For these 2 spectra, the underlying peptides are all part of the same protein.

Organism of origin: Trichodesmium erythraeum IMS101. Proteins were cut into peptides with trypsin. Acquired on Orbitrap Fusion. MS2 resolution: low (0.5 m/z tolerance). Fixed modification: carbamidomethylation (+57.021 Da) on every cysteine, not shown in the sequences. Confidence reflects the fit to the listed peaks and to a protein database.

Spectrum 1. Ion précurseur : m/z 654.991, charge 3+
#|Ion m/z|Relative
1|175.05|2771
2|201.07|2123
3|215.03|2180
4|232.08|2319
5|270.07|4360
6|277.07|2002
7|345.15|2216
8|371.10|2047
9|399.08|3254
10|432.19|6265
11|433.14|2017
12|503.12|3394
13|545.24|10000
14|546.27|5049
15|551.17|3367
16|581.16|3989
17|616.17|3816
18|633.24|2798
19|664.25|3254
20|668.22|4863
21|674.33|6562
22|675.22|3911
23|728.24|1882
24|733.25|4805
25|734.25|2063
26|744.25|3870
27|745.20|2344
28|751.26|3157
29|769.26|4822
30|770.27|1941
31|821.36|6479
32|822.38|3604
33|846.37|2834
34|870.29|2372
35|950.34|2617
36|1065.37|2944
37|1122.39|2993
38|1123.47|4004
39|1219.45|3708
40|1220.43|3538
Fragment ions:
y1: 175.05
y2: 232.08
y3: 345.15
y4: 432.19
y5: 545.24
y6: 674.33
y7: 821.36
y8: 950.34
y9: 1065.37
y10: 1122.39
y11: 1219.45
b4: 503.12
b5: 616.17
b6: 744.25
y2-NH3: 215.03
b3-NH3: 371.10
y4 M+1: 433.14
b6 M+1: 745.20
y7 M+1: 822.38
y11 M+1: 1220.43
Possible peptides:
1. KQMDLQPGDEFEISLGR - 99%

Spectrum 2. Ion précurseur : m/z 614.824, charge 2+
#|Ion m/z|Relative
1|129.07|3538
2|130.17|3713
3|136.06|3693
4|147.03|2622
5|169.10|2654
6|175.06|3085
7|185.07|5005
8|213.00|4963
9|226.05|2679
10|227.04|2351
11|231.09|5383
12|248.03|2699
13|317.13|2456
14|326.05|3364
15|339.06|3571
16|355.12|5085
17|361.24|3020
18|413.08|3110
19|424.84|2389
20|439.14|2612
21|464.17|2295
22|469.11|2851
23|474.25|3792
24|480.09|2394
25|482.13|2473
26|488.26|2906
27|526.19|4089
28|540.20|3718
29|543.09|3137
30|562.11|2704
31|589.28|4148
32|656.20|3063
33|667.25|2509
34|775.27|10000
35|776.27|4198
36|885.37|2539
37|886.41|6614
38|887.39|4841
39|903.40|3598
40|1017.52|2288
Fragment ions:
y1: 147.03
y2: 248.03
y3: 361.24
y4: 474.25
y5: 589.28
y7: 775.27
y8: 903.40
b2: 213.00
b3: 326.05
y1-H2O: 129.07
y8-H2O: 885.37
a2: 185.07
y7 M+1: 776.27
Possible peptides:
1. DPLQGEDLLTK - 99%

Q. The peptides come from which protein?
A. Transcriptional regulator AbrB (Tery_1859, Q114F9).

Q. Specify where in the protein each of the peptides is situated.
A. DPLQGEDLLTK (8-18), KQMDLQPGDEFEISLGR (98-114).

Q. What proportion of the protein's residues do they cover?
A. 28 of the 140 residues, or 20%.